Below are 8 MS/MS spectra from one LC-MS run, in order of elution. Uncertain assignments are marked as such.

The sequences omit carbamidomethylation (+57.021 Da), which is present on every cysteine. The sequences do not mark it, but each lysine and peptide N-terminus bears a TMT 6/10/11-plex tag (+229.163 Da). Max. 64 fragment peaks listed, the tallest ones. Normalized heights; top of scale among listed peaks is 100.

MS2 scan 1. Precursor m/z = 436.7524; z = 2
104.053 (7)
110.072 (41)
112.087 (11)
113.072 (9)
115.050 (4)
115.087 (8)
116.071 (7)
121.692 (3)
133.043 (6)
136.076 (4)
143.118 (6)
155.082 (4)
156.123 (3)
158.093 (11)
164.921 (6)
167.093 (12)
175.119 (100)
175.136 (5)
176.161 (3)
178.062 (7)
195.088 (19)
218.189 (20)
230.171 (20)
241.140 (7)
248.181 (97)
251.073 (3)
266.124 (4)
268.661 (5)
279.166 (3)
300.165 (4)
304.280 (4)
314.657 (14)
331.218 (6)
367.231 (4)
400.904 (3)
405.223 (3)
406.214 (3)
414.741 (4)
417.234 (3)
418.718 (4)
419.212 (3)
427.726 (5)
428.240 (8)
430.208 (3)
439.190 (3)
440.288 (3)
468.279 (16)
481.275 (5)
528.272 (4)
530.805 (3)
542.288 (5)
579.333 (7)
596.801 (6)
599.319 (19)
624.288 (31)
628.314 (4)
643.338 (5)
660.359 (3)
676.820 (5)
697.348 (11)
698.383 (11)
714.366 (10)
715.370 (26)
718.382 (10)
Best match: no reliable match

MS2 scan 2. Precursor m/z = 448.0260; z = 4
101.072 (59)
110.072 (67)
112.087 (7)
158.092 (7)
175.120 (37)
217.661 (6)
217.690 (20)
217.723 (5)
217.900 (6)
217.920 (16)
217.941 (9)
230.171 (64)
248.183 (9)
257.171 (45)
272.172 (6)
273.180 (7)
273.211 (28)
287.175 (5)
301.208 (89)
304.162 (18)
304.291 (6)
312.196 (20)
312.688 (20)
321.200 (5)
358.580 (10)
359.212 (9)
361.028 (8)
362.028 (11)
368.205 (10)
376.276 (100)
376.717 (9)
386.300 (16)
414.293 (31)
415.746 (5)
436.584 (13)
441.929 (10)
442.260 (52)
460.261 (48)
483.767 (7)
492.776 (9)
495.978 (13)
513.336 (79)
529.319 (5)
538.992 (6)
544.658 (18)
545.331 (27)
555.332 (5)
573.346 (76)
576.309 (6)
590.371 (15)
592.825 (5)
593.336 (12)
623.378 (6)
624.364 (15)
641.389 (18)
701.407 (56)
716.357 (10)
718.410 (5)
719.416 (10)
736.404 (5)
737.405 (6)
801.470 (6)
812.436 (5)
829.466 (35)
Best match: unidentified

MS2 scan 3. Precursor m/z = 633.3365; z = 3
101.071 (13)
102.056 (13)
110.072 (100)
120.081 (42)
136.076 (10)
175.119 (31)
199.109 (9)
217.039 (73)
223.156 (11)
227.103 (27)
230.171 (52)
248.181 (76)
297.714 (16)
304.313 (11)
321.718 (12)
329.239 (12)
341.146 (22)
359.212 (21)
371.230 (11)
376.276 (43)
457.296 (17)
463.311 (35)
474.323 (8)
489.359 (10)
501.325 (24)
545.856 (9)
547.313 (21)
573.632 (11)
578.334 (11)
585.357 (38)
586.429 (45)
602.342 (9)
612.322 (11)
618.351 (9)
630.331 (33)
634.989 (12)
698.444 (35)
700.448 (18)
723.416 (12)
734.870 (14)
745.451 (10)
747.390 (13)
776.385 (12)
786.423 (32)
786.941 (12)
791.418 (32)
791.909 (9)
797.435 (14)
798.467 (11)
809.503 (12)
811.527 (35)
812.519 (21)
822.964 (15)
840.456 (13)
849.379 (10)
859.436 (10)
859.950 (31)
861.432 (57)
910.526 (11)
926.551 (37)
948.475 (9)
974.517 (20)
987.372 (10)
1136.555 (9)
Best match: unassigned
Seems to contain ions of: VM(+15.99)AAENIPENPLK/3 at m/z 634.03, with 376.28 -> y1, 489.36 -> y2, 547.31 -> b3, 618.35 -> b4, 747.39 -> b5, 861.43 -> b6, 926.55 -> y6, 974.52 -> b7

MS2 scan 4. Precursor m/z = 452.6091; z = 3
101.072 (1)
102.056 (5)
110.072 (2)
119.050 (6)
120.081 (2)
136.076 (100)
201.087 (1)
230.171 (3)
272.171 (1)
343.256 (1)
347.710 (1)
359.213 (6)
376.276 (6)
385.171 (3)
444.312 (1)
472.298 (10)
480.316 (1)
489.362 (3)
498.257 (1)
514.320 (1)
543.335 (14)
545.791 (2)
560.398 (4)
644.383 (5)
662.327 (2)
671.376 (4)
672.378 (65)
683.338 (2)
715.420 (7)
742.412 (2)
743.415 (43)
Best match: ELAELVLSPR
Match confidence: uncertain, 45%
Peak identities: 102.06 -> E immonium, 230.17 -> cleaved tag, 272.17 -> y2, 359.21 -> b1, 472.30 -> b2, 543.34 -> b3, 644.38 -> a4, 672.38 -> b4

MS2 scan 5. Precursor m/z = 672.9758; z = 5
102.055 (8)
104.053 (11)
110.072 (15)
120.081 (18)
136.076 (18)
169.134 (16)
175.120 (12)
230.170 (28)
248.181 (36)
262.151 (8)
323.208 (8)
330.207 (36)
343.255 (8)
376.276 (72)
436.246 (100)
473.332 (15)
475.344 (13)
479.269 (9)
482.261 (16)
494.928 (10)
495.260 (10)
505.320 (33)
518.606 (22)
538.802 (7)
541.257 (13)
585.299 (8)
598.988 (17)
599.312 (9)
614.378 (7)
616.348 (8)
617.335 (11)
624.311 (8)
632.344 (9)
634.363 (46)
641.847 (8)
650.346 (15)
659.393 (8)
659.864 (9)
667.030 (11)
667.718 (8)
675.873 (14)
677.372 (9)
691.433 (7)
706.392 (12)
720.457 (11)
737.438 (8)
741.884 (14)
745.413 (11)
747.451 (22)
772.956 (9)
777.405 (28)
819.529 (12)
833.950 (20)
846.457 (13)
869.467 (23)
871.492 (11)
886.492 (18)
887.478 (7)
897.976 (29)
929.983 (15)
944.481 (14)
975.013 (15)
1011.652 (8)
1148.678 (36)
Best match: AEHHSLAGHLAEALAGPGPVAGVELLEEK
Match confidence: secure, 98%
Peak identities: 102.06 -> E immonium, 110.07 -> H immonium, 230.17 -> cleaved tag, 376.28 -> y1, 494.93 -> b12^3, 495.26 -> b12^3 isotope, 505.32 -> y2, 518.61 -> b13^3, 585.30 -> b9^2, 598.99 -> b16^3, 616.35 -> y3-18, 617.34 -> y3-17, 634.36 -> y3, 641.85 -> b10^2, 650.35 -> b18^3, 677.37 -> b11^2, 741.88 -> b12^2, 747.45 -> y4, 777.41 -> b13^2, 833.95 -> b14^2, 869.47 -> b15^2, 886.49 -> y25^3, 897.98 -> b16^2, 975.01 -> b18^2

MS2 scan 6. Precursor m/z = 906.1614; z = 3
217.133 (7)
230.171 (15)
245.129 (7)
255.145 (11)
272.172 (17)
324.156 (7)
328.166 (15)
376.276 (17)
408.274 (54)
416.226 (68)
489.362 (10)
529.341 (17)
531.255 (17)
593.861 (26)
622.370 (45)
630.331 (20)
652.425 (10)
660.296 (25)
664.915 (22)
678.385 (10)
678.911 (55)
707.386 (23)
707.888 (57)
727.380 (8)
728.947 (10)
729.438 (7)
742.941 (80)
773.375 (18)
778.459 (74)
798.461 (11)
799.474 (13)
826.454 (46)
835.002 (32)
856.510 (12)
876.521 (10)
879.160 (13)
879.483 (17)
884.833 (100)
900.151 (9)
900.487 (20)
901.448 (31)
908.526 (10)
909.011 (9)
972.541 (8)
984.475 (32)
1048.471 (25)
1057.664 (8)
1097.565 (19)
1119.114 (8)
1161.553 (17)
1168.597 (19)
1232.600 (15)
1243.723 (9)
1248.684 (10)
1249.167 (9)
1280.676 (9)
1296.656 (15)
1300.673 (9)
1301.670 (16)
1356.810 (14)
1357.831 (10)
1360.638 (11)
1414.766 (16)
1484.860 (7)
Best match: no confident match
Seems to contain ions of: DVGEPVPFTEPPESFGFYIK/3 at m/z 905.15, with 376.28 -> y1, 489.36 -> y2, 630.33 -> b4, 652.43 -> y3, 727.38 -> b5, 826.45 -> b6, 856.51 -> y5

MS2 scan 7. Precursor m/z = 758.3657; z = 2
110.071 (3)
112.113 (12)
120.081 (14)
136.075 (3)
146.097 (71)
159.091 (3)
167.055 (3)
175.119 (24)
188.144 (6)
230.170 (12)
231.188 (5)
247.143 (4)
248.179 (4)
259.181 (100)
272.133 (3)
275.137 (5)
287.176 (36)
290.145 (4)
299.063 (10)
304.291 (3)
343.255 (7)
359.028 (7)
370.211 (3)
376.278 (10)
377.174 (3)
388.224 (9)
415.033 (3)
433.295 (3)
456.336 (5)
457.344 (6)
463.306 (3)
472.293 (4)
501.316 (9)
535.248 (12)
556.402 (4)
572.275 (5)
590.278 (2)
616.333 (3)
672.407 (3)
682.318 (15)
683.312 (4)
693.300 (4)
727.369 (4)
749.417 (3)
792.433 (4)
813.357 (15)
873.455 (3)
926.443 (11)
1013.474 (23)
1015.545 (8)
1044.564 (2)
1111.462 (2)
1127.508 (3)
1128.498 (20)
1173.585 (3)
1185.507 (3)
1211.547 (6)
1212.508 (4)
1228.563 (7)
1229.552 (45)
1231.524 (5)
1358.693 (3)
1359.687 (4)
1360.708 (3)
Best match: no reliable match

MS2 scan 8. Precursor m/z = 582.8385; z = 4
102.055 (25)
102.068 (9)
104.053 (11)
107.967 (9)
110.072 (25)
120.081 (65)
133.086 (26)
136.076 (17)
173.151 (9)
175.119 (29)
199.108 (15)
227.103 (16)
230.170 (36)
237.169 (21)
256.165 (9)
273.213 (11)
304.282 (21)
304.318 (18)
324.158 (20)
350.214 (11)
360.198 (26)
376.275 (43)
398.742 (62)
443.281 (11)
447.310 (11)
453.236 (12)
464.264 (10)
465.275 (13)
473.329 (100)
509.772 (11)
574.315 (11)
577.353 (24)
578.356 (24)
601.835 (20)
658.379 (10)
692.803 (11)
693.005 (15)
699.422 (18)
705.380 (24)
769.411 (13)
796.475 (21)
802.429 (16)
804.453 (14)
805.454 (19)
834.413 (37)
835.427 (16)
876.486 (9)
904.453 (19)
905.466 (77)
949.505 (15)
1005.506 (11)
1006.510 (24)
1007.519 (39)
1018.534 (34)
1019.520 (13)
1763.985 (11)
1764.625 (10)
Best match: not identified

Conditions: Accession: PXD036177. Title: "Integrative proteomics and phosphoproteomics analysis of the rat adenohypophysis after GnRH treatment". The sample material stems from Rattus norvegicus. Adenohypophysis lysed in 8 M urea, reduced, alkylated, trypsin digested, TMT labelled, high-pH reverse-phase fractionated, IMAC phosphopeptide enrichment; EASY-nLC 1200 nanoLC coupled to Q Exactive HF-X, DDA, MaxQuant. Experimental condition: material: adenohypophysis; multiplexed conditions: negative control and GnRH (gonadorelin) treated. The proteins underwent trypsin digestion. The peptide ions were fragmented by HCD.